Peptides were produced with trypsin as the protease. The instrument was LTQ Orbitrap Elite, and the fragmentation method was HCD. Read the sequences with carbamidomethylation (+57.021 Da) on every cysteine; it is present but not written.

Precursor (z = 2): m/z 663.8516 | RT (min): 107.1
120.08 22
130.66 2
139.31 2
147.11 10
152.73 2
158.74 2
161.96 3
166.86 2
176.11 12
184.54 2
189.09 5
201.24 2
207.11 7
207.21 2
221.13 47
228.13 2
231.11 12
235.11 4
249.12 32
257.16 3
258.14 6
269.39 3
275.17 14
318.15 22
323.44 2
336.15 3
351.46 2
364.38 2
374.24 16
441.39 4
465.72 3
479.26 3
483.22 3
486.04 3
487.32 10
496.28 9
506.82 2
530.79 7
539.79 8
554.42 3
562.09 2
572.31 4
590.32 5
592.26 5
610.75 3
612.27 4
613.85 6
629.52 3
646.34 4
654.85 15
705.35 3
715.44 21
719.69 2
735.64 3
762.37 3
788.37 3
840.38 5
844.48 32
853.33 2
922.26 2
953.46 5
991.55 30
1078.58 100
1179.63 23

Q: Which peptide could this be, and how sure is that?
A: FTSFEK(+100.02)IVQK, very strong

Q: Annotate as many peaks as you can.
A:
  120.08 imm(F)
  147.11 y1
  189.09 int. TS
  207.11 int. SF-CO
  221.13 a2
  228.13 int. VQ
  231.11 b2-H2O
  235.11 int. SF
  249.12 b2
  257.16 y2-H2O
  258.14 y2-NH3
  275.17 y2
  318.15 b3-H2O
  336.15 b3
  374.24 y3
  487.32 y4
  496.28 y7²⁺
  530.79 y8-H2O²⁺
  539.79 y8²⁺
  590.32 y9²⁺
  592.26 int. SFEK(+100.02)
  612.27 b5
  654.85 precursor-H2O²⁺
  715.44 y5
  840.38 b6
  844.48 y6
  953.46 b7
  991.55 y7
  1078.58 y8
  1179.63 y9

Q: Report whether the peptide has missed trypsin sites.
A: No missed sites.

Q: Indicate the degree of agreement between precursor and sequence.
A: The deviation from the calculated m/z of 663.8506 is +1.5 ppm.

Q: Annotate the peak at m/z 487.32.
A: That's y4 at m/z 487.32, in other words the last 4 residues (IVQK), charge 1+.

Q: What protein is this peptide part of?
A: Mitochondrial phosphate carrier protein 2 (PIC2, P40035), residues 184 to 193.